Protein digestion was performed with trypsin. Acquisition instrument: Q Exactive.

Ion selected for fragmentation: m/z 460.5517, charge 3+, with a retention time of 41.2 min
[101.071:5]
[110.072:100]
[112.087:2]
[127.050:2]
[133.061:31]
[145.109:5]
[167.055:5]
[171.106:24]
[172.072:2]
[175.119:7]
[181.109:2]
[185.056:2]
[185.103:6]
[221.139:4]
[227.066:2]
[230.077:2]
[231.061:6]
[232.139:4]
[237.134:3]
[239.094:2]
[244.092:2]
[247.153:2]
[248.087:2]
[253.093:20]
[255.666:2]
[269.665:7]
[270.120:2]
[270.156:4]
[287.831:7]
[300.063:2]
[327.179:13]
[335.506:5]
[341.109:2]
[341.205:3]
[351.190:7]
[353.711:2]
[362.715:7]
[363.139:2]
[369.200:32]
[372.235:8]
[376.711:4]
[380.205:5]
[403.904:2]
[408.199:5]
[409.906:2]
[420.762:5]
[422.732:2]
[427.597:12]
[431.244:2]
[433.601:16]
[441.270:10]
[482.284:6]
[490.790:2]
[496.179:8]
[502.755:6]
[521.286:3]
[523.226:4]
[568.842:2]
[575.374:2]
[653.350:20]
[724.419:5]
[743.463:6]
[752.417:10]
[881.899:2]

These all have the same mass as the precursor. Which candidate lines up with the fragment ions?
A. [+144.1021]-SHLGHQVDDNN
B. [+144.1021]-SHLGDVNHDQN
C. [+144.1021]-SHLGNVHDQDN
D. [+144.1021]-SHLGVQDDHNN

The answer is C, [+144.1021]-SHLGNVHDQDN. Tally of matched b and y ions: 6 for A, 7 for B, 12 for C and 6 for D.

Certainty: 0.99
Fragment assignments: 133.061 [y1]; 248.087 [y2]; 232.139 [b1]; 369.200 [b2]; 185.103 [b2^2]; 482.284 [b3]; 270.156 [b4^2]; 653.350 [b5]; 327.179 [b5^2]; 752.417 [b6]; 376.711 [b6^2]; 502.755 [b8^2]; 230.077 [y2-H2O]; 231.061 [y2-NH3]; 351.190 [b2-H2O]; 341.205 [a2]; 724.419 [a6]; 172.072 [int. GN]; 237.134 [int. VH]; 244.092 [int. DQ]; 253.093 [int. HD]; 408.199 [int. GNVH]; 496.179 [int. HDQD]; 101.071 [imm(Q)]; 110.072 [imm(H)]; 145.109 [whole tag]